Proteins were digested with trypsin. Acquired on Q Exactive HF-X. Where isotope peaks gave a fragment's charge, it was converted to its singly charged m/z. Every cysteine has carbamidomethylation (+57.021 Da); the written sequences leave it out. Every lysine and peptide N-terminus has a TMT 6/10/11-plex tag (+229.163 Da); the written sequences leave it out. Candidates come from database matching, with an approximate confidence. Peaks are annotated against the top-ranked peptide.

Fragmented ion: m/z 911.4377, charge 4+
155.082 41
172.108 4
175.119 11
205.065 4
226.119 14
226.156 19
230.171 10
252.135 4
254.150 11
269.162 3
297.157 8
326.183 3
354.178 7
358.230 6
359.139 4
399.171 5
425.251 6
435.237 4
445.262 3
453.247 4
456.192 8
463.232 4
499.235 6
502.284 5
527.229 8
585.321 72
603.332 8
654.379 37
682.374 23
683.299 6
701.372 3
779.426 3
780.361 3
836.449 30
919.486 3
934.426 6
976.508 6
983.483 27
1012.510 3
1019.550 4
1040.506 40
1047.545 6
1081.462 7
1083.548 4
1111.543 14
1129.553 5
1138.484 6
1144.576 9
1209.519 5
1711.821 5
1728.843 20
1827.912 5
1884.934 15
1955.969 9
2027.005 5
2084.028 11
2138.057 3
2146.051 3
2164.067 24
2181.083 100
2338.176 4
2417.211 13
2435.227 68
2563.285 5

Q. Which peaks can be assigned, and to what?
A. 175.119 y1+ +R; 701.372 y7+; 1144.576 y12+; 1728.843 y19+; 1827.912 y20+ +V; 1884.934 y21+ +G; 1955.969 y22+ +A; 2027.005 y23+ +A; 2084.028 y24+ +G; 2181.083 y25+ +P; 358.230 b1+ +Q; 445.262 b2+ +S; 502.284 b3+ +G; 683.299 b4+ +T(+79.97); 934.426 b7+ +PPG; 1081.462 b8+ +M(+15.99); 1138.484 b9+ +G; 1209.519 b10+ +A; 1711.821 y19-NH3+; 2164.067 y25-NH3+; 2417.211 y28-NH3+; 585.321 b4-H3PO4+; 682.374 b5-H3PO4+; 779.426 b6-H3PO4+; 836.449 b7-H3PO4+; 983.483 b8-H3PO4+; 1040.506 b9-H3PO4+; 1111.543 b10-H3PO4+; 155.082 internal-PG; 205.065 internal-GM(+15.99); 226.119 internal-GAP; 252.135 internal-PPG; 254.150 internal-PGV; 297.157 internal-PGAA; 354.178 internal-PGAAG; 359.139 internal-PGM(+15.99)G; 399.171 internal-PPGM(+15.99); 453.247 internal-PGAAGV; 456.192 internal-PPGM(+15.99)G; 527.229 internal-PPGM(+15.99)GA; 230.171 tag ion

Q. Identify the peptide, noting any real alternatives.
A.
* QSGT(+79.97)PPGM(+15.99)GAPGVPGAAGVGGAGGREPSTASGGGQLNR: 99%

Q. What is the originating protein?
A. RAB11-binding protein RELCH (RELCH, Q9P260), residues 140 to 177.

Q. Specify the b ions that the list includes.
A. b1, b2, b3, b4, b7, b8, b9 and b10.